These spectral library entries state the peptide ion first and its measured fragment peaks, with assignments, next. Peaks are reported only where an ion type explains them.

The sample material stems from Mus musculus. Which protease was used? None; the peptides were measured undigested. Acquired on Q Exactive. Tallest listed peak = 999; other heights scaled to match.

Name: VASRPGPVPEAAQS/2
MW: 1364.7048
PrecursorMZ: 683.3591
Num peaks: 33
101.069 191 imm(Q)
102.055 59 imm(E)
106.050 43 y1
143.117 55 a2
171.112 86 b2
216.097 310 y2-H2O
217.082 229 y2-NH3
234.108 188 y2
240.134 36 b3-H2O
271.139 42 int AAQ
288.119 45 y3-NH3
298.139 310 int PEA
305.144 30 y3
351.203 53 int PGPV
358.171 27 y4-H2O
369.176 152 int PEAA
414.244 139 b4
497.233 155 int PEAAQ
584.267 37 y6-H2O
585.254 99 y6-NH3
602.277 241 y6
630.834 37 b13++
665.376 127 b7
736.443 468 a8
764.439 999 b8
861.489 45 b9
962.535 70 a10
990.537 477 b10
1033.573 68 a11
1061.569 526 b11
1091.544 64 y11-NH3
1104.609 186 a12
1132.609 598 b12
Confidence: 99%

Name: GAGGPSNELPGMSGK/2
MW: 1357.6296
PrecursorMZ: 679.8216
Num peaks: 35
101.071 70 a2
102.055 32 imm(E)
104.053 56 imm(M)
129.065 54 b2
129.102 123 y1-H2O
147.112 45 y1
155.081 61 int GP
186.087 27 b3
187.107 53 y2-NH3
204.133 67 y2
216.097 26 int NE-CO
244.092 34 int NE
291.165 196 y3
373.151 28 int PGMS
422.204 27 y4
428.174 49 int PSNE
479.227 81 y5
524.207 36 b7-NH3
541.257 40 int PSNEL
558.269 96 y6-H2O
576.279 999 y6
653.247 53 b8-NH3
689.362 228 y7
765.348 26 b9-H2O
766.336 43 b9-NH3
783.361 47 b9
818.405 113 y8
932.447 131 y9
1001.463 30 y10-H2O
1019.482 102 y10
1098.518 54 y11-H2O
1116.533 454 y11
1155.553 21 y12-H2O
1173.556 62 y12
1230.570 23 y13
Confidence: 99%